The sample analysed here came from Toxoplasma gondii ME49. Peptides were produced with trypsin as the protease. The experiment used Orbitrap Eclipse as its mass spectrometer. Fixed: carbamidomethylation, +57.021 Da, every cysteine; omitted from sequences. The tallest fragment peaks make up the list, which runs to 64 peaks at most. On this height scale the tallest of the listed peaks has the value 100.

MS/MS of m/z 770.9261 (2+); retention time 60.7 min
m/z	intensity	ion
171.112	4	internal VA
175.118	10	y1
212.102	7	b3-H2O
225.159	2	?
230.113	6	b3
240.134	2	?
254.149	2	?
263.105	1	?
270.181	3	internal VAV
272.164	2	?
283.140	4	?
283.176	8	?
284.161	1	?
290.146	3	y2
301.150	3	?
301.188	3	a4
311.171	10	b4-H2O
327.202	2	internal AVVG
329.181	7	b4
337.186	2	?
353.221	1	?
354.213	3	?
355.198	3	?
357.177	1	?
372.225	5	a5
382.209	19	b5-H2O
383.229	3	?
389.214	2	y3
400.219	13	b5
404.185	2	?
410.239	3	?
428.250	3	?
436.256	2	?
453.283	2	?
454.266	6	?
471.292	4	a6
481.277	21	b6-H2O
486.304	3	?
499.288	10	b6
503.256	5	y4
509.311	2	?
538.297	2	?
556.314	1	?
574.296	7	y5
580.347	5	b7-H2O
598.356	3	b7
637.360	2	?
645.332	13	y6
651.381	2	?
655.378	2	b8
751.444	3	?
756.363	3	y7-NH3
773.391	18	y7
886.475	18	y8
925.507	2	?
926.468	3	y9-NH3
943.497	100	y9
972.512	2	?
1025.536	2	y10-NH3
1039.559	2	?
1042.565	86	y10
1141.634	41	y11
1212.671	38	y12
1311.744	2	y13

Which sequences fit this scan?
1. AGTVAVVGLQAANVDR (prob. 0.99)

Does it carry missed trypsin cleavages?
None present.

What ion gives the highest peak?
At m/z 943.497 the ion is y9, which denotes the last 9 residues (GLQAANVDR), charge 1+.

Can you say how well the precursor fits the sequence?
The mass error is +0.5 ppm, as the calculated m/z is 770.9257.

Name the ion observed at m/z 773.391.
m/z 773.391, ion y7, the last 7 residues (QAANVDR), charge 1+.